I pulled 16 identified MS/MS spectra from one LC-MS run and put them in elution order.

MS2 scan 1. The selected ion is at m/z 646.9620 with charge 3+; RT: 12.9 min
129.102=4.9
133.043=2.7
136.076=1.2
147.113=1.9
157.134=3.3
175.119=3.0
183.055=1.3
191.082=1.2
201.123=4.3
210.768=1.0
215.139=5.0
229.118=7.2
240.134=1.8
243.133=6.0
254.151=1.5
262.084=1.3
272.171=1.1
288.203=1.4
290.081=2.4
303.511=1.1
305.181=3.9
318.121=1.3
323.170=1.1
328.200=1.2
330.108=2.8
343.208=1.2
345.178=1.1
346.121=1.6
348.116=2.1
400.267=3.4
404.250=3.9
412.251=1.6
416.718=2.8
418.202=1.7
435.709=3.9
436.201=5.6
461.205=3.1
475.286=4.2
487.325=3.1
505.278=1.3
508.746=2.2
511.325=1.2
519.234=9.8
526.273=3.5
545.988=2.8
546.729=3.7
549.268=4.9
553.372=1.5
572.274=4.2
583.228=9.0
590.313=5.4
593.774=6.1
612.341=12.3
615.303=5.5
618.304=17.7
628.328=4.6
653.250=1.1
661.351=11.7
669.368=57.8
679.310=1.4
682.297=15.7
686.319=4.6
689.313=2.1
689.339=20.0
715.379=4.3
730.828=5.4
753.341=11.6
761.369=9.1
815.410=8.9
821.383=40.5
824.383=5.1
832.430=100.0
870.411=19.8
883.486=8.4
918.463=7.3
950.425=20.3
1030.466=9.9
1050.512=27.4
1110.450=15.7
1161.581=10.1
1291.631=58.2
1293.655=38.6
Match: VELGPKDM[Oxidation]DNAAVM[Oxidation]TC[Carbamidomethyl]R
Assignment confidence: 90%
Could also be: nothing close
Elemental formula: C77H131N23O29S3; Mass error: -0.2 ppm; Source protein: proline--tRNA ligase (CHLRE_10g429100v5, A0A2K3D9Q8)
Peak assignments: 175.119 = y(1), 436.201 = y(3), 583.228 = y(4), 682.297 = y(5), 753.341 = y(6), 824.383 = y(7), 229.118 = b(2), 593.774 = b(11)^2, 318.121 = y(2)-17, 519.234 = y(4)-64, 618.304 = y(5)-64, 689.339 = y(6)-64, 461.205 = y(8)-17^2, 201.123 = a(2), 133.043 = Imm-C(cam)

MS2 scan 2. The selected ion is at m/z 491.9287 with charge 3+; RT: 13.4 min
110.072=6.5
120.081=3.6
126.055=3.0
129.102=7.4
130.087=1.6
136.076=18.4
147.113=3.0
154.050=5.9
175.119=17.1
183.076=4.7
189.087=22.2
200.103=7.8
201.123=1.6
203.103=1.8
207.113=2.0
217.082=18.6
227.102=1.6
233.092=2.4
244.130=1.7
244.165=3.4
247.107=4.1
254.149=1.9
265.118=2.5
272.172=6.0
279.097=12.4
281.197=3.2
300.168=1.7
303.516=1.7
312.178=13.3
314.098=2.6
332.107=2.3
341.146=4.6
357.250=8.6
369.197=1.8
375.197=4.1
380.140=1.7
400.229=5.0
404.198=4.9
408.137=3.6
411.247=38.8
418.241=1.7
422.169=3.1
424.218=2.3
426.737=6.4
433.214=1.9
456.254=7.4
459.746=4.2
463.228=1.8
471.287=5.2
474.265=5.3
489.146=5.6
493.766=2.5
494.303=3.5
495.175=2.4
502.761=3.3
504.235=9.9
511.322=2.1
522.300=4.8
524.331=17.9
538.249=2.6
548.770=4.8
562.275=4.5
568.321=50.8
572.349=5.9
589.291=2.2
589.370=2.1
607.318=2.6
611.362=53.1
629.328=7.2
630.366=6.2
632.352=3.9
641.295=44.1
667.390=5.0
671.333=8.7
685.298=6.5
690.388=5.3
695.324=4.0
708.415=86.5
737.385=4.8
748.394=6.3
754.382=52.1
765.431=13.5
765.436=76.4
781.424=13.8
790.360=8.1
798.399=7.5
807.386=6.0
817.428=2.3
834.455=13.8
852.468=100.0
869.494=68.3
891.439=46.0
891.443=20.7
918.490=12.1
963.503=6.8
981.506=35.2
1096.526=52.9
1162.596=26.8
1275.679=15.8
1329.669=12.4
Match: LWQQHNVPAPQR
Assignment confidence: 90%
Could also be: nothing close
Elemental formula: C66H100N22O17; Mass error: +0.4 ppm; Source protein: HECT-type E3 ubiquitin transferase (CHLRE_01g012450v5, A0A2K3E5J0)
Peak assignments: 175.119 = y(1), 400.229 = y(3), 568.321 = y(5), 667.390 = y(6), 781.424 = y(7), 918.490 = y(8), 459.746 = y(8)^2, 300.168 = b(2), 807.386 = b(6), 404.198 = b(6)^2, 790.360 = b(6)-17, 272.172 = a(2), 737.385 = parent^2, 110.072 = Imm-H
Probable co-eluting peptide: SEYDESGPSIVHR [z=3] - 217.082 = b(2), 312.178 = y(2), 411.247 = y(3), 524.331 = y(4), 611.362 = y(5), 708.415 = y(6), 765.436 = y(7), 852.468 = y(8), 981.506 = y(9)

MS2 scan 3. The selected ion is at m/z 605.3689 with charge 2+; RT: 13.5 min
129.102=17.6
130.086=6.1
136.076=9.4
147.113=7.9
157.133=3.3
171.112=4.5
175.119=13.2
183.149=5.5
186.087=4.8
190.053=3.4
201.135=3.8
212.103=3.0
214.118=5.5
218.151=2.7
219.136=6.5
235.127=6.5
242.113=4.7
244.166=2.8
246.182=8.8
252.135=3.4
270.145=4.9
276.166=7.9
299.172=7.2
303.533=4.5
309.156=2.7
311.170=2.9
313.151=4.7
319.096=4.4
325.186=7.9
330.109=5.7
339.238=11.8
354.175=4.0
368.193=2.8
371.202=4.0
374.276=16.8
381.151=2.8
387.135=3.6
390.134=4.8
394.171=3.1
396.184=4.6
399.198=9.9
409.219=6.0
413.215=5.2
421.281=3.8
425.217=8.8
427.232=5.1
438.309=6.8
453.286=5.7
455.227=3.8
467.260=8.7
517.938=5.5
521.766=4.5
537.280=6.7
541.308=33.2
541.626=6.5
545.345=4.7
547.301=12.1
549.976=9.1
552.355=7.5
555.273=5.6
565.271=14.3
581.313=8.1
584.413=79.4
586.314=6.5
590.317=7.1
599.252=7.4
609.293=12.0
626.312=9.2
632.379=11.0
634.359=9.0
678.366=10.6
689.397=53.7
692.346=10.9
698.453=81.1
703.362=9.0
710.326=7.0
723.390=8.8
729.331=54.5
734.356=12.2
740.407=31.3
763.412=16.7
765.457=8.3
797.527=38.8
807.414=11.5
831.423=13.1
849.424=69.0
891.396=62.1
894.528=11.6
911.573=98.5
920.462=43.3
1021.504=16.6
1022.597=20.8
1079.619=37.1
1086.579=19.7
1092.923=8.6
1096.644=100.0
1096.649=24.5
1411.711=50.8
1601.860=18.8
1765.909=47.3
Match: IGQNVNPIKVK
Assignment confidence: 99%
Could also be: nothing close
Elemental formula: C54H96N16O15; Mass error: -0.7 ppm; Source protein: Photosystem I reaction center subunit II, chloroplastic (psaD, Q39615)
Peak assignments: 147.113 = y(1), 246.182 = y(2), 374.276 = y(3), 584.413 = y(5), 698.453 = y(6), 797.527 = y(7), 911.573 = y(8), 1096.649 = y(10), 171.112 = b(2), 299.172 = b(3), 413.215 = b(4), 723.390 = b(7), 129.102 = y(1)-18, 130.086 = y(1)-17, 894.528 = y(8)-17, 1022.597 = y(9)-17, 1079.619 = y(10)-17, 396.184 = b(4)-17, 609.293 = b(6)-17, 311.170 = int(VNP), 325.186 = int(NPI), 339.238 = int(PIK), 399.198 = int(GQNV), 425.217 = int(NVNP), 438.309 = int(PIKV), 453.286 = int(NPIK)
Probable co-eluting peptide: VSTAC[Carbamidomethyl]GSSVLAR [z=2] - 175.119 = y(1), 545.345 = y(5), 689.397 = y(7), 849.424 = y(8), 920.462 = y(9), 1021.504 = y(10)

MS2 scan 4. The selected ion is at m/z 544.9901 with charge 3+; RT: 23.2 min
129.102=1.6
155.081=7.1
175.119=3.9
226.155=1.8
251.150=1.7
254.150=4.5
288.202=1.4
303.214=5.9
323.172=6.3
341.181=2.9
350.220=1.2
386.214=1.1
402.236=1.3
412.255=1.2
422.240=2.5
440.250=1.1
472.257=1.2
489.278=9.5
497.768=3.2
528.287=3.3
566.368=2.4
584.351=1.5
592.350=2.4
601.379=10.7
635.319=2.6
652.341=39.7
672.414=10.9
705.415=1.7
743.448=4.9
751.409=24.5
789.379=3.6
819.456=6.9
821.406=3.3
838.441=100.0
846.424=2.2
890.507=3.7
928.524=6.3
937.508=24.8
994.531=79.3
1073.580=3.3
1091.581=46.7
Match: LHVIELGGAAAGGAIKR
Assignment confidence: 90%
Could also be: nothing close
Elemental formula: C72H125N23O20; Mass error: +0.8 ppm; Source protein: Clathrin heavy chain (CHLRE_02g101400v5, A0A2K3E2B8)
Peak assignments: 175.119 = y(1), 303.214 = y(2), 601.379 = y(6), 672.414 = y(7), 743.448 = y(8), 928.524 = y(11), 251.150 = b(2), 350.220 = b(3), 592.350 = b(5), 890.507 = b(9), 584.351 = y(6)-17

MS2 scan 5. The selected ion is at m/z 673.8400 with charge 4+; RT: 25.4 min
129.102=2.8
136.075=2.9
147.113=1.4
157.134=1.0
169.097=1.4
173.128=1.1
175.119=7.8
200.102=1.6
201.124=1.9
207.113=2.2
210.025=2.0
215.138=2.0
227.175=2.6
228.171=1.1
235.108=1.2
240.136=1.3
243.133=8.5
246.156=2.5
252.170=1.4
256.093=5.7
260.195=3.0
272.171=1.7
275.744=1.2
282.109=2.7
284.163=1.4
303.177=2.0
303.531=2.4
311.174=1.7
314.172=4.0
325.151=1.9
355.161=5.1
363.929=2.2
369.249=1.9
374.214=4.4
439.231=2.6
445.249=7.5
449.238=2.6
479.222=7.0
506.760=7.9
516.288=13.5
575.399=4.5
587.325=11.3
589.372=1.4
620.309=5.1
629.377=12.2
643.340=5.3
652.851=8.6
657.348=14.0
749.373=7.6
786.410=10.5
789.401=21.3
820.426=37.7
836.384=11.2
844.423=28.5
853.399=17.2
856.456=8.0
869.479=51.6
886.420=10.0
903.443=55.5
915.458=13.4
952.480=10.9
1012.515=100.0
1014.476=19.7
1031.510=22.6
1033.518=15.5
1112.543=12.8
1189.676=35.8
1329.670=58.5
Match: ILSEAAAAQAAGQGQGQGAPAGEAAAAAGAR
Assignment confidence: 90%
Could also be: nothing close
Elemental formula: C110H182N38O41; Mass error: -0.6 ppm; Source protein: 3-hydroxyisobutyrate dehydrogenase (CHLRE_14g630859v5, A0A2K3CYQ5)
Peak assignments: 175.119 = y(1), 246.156 = y(2), 303.177 = y(3), 374.214 = y(4), 445.249 = y(5), 516.288 = y(6), 587.325 = y(7), 844.423 = y(10), 915.458 = y(11), 1012.515 = y(12), 506.760 = y(12)^2, 227.175 = b(2), 200.102 = int(AAG), 240.136 = int(APA), 355.161 = int(PAGE)

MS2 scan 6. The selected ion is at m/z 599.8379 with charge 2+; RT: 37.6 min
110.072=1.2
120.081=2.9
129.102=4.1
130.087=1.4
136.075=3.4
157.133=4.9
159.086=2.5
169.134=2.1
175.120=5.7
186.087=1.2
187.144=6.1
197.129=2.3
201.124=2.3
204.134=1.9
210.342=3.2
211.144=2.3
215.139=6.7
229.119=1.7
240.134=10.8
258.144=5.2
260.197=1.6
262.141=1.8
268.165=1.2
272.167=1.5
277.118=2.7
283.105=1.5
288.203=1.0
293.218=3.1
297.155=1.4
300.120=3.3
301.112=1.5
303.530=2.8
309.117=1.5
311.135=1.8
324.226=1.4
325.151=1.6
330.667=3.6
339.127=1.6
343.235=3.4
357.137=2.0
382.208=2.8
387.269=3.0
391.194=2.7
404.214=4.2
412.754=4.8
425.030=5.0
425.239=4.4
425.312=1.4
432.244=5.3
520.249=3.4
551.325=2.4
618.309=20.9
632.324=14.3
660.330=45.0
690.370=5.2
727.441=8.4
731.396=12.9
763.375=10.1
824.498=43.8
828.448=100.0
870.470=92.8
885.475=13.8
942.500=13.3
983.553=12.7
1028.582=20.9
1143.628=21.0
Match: VTGLPVLDAEGK
Assignment confidence: 99%
Could also be: nothing close
Elemental formula: C53H91N13O18; Mass error: +0.6 ppm; Source protein: CBS domain-containing protein (CHLRE_02g095077v5, A0A2K3E1J3)
Peak assignments: 204.134 = y(2), 404.214 = y(4), 632.324 = y(6), 731.396 = y(7), 828.448 = y(8), 201.124 = b(2), 258.144 = b(3), 129.102 = y(1)-18, 130.087 = y(1)-17, 240.134 = b(3)-18, 268.165 = int(GLP), 425.239 = int(PVLD)

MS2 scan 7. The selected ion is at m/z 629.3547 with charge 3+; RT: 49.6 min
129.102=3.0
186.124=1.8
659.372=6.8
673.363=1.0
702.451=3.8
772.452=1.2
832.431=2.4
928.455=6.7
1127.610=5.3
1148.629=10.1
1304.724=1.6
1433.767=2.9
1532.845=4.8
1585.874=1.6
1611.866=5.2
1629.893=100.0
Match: AGKPVERPFSDILTSIR
Assignment confidence: 90%
Could also be: nothing close
Elemental formula: C84H140N24O25; Mass error: +0.1 ppm; Source protein: Cytochrome b559 subunit alpha (psbE, P48268)
Peak assignments: 702.451 = y(6), 1148.629 = y(10), 1304.724 = y(11), 1433.767 = y(12), 1532.845 = y(13), 1629.893 = y(14), 1611.866 = y(14)-18, 186.124 = int(GK)

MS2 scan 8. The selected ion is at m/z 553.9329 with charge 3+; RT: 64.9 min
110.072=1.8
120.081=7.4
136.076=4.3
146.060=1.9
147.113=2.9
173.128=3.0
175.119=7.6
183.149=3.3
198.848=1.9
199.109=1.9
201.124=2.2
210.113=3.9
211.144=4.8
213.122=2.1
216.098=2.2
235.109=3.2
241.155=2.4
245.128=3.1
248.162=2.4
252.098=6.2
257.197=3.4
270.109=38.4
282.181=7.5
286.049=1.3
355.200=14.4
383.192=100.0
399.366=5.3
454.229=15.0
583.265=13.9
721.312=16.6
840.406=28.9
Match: IM[Oxidation]TDPFVGSLTFC[Carbamidomethyl]R
Assignment confidence: 90%
Could also be: nothing close
Elemental formula: C73H114N18O22S2; Mass error: -1.7 ppm; Source protein: Elongation factor G, chloroplastic (CHLRE_02g076250v5, A0A2K3E076)
Peak assignments: 175.119 = y(1), 583.265 = y(4), 840.406 = y(7), 721.312 = b(6), 383.192 = y(6)-18^2, 173.128 = int(SL-28), 201.124 = int(SL), 245.128 = int(PF), 120.081 = Imm-F

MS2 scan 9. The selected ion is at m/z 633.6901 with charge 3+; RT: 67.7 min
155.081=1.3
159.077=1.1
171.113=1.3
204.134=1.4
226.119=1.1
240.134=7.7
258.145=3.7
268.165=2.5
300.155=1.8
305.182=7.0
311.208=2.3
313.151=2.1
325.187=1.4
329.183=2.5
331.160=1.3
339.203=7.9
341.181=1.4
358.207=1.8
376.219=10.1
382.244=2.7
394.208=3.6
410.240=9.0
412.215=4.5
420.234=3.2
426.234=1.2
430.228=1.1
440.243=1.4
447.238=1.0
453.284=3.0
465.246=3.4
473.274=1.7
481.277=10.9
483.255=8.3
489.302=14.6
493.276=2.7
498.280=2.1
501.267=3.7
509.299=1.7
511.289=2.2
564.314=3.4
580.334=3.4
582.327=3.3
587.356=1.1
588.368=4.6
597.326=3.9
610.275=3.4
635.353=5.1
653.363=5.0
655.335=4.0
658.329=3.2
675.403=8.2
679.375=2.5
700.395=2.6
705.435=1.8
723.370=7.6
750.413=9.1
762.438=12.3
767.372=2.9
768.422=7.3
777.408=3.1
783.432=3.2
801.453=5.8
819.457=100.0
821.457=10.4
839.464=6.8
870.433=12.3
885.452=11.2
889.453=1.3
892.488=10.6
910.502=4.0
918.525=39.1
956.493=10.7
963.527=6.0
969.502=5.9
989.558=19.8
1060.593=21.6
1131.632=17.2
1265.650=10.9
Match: ASVATAPGLAAAVGSSVLATGK
Assignment confidence: 99%
Could also be: nothing close
Elemental formula: C82H143N23O28; Mass error: +0.6 ppm; Source protein: Uncharacterized protein (CHLRE_12g509750v5, A8IKI9)
Peak assignments: 204.134 = y(2), 305.182 = y(3), 376.219 = y(4), 489.302 = y(5), 588.368 = y(6), 675.403 = y(7), 762.438 = y(8), 819.457 = y(9), 918.525 = y(10), 989.558 = y(11), 1060.593 = y(12), 1131.632 = y(13), 821.457 = y(19)^2, 159.077 = b(2), 258.145 = b(3), 329.183 = b(4), 430.228 = b(5), 501.267 = b(6), 655.335 = b(8), 768.422 = b(9), 839.464 = b(10), 910.502 = b(11), 358.207 = y(4)-18, 801.453 = y(9)-18, 240.134 = b(3)-18, 412.215 = b(5)-18, 483.255 = b(6)-18, 750.413 = b(9)-18, 892.488 = b(11)-18, 963.527 = b(12)-18, 473.274 = a(6), 155.081 = int(PG), 171.113 = int(VA), 226.119 = int(APG), 268.165 = int(PGL), 331.160 = int(VGSS), 339.203 = int(APGL), 341.181 = int(ATAP), 410.240 = int(PGLAA), 481.277 = int(PGLAAA)

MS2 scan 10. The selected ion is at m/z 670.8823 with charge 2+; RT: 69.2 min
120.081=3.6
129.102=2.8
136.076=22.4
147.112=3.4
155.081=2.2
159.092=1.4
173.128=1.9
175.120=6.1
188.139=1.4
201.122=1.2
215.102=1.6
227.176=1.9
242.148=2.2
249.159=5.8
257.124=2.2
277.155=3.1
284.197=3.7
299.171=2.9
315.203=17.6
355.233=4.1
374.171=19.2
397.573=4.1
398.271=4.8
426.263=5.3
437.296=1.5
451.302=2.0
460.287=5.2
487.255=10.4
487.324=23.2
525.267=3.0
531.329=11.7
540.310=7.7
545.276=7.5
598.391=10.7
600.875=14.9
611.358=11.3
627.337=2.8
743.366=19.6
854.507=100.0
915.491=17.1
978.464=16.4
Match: [Gln->pyro-Glu]-QVYLGQAGLLAPK
Assignment confidence: 90%
Could also be: nothing close
Elemental formula: C63H101N15O17; Mass error: +0.0 ppm; Source protein: 3-hydroxyisobutyrate dehydrogenase (CHLRE_14g630859v5, A0A2K3CYQ5)
Peak assignments: 147.112 = y(1), 315.203 = y(3), 598.391 = y(6), 854.507 = y(9), 374.171 = b(3), 487.255 = b(4), 743.366 = b(7), 129.102 = y(1)-18, 227.176 = int(LL), 242.148 = int(AGL), 249.159 = int(YL-28), 257.124 = int(GQA), 277.155 = int(YL), 284.197 = int(GLL), 299.171 = int(LGQ), 355.233 = int(AGLL), 136.076 = Imm-Y

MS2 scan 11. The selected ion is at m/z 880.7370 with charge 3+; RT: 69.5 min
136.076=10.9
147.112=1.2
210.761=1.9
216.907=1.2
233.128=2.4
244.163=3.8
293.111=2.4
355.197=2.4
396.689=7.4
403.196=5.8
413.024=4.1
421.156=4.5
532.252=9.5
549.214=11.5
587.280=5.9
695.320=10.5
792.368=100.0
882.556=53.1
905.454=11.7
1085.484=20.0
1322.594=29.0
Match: VGPFTNPSETYEYYSLPYC[Carbamidomethyl]QPK
Assignment confidence: 90%
Could also be: nothing close
Elemental formula: C122H170N26O38S; Mass error: +0.1 ppm; Source protein: Transmembrane 9 superfamily member (CHLRE_01g024350v5, A8HQ21)
Peak assignments: 147.112 = y(1), 244.163 = y(2), 532.252 = y(4), 695.320 = y(5), 792.368 = y(6), 396.689 = y(6)^2, 905.454 = y(7), 1322.594 = b(12), 355.197 = y(3)-17, 293.111 = int(YE), 403.196 = int(GPFT), 421.156 = int(PYC[Carbamidomethyl]), 549.214 = int(PYC[Carbamidomethyl]Q), 136.076 = Imm-Y

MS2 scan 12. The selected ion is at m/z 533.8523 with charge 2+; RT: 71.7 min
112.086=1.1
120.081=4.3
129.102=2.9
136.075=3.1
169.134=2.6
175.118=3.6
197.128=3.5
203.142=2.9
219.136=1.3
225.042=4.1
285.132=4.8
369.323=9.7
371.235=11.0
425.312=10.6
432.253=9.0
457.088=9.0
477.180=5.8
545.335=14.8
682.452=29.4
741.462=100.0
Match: LVLPVLLSGR
Assignment confidence: 90%
Could also be: nothing close
Elemental formula: C50H91N13O12; Mass error: -0.9 ppm; Source protein: ATP-dependent RNA helicase (CHLRE_03g188550v5, A0A2K3DY69)
Peak assignments: 175.118 = y(1), 432.253 = y(4), 545.335 = y(5), 741.462 = y(7), 371.235 = y(7)^2, 169.134 = int(PV-28), 197.128 = int(PV), 112.086 = Imm-R-17

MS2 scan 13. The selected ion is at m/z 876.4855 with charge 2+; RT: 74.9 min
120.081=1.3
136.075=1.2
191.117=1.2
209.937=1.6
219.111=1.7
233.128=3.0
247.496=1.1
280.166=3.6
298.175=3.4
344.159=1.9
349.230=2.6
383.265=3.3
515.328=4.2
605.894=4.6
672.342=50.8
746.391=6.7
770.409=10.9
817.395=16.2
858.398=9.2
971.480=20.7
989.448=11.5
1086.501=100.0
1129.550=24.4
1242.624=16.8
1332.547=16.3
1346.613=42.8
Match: LVPSLLSAIADPNNATR
Assignment confidence: 90%
Could also be: nothing close
Elemental formula: C76H130N22O25; Mass error: -0.7 ppm; Source protein: TOG domain-containing protein (CHLRE_01g015600v5, A0A2K3E5R0)
Peak assignments: 672.342 = y(6), 858.398 = y(8), 971.480 = y(9), 1129.550 = y(11), 1242.624 = y(12), 770.409 = y(15)^2, 298.175 = int(PSL)

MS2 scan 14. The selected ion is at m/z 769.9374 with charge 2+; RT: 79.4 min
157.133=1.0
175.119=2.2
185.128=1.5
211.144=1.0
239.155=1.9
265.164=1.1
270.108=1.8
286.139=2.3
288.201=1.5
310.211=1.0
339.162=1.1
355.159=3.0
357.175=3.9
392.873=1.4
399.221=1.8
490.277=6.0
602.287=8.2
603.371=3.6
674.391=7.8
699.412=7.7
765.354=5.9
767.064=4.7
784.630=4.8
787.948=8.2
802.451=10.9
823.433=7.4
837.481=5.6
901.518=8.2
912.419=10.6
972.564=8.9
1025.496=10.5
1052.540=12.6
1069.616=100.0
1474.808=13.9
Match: ALGDLPAVQALPAFR
Assignment confidence: 99%
Could also be: nothing close
Elemental formula: C71H115N19O19; Mass error: -0.9 ppm; Source protein: Intron-binding protein aquarius (CHLRE_06g300750v5, A0A2K3DR41)
Peak assignments: 175.119 = y(1), 490.277 = y(4), 603.371 = y(5), 674.391 = y(6), 802.451 = y(7), 901.518 = y(8), 972.564 = y(9), 1069.616 = y(10), 185.128 = b(2), 357.175 = b(4), 339.162 = b(4)-18, 157.133 = a(2), 211.144 = int(LP), 286.139 = int(LGD), 399.221 = int(LGDL)

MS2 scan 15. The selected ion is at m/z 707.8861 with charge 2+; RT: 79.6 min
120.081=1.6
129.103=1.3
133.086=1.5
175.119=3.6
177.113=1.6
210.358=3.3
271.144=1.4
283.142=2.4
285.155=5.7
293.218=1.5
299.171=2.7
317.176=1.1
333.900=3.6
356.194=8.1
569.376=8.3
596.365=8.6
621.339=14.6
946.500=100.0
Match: AVNAIPLDFLADR
Assignment confidence: 90%
Could also be: nothing close
Elemental formula: C64H103N17O19; Mass error: -2.8 ppm; Source protein: Uncharacterized protein (CHLRE_14g618200v5, A0A2K3CXS3)
Peak assignments: 175.119 = y(1), 621.339 = y(5), 946.500 = y(8), 285.155 = b(3), 356.194 = b(4), 299.171 = int(NAI), 120.081 = Imm-F

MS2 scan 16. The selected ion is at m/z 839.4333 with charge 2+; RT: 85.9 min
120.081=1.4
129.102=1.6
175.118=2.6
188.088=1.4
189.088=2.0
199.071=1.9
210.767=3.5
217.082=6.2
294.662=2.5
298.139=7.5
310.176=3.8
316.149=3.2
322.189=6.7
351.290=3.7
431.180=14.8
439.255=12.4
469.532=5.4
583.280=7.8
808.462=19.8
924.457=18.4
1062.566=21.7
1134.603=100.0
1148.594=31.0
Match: DTVDIPIVEIASDYK
Assignment confidence: 99%
Could also be: nothing close
Elemental formula: C75H120N16O27; Mass error: +0.7 ppm; Source protein: Uncharacterized protein (CHLRE_16g657550v5, A0A2K3CTA4)
Peak assignments: 310.176 = y(2), 583.280 = y(5), 924.457 = y(8), 1134.603 = y(10), 217.082 = b(2), 316.149 = b(3), 431.180 = b(4), 129.102 = y(1)-18, 199.071 = b(2)-18, 298.139 = b(3)-18, 189.088 = a(2), 439.255 = int(DIPI)

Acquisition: Derived from Chlamydomonas reinhardtii. The sample: material: cells, membrane-enriched pellet; treatment: control (UV-B blocked); time: 16 h; medium: High Salt Medium. Digestion enzyme: trypsin. Mass spectrometer used: Q Exactive HF.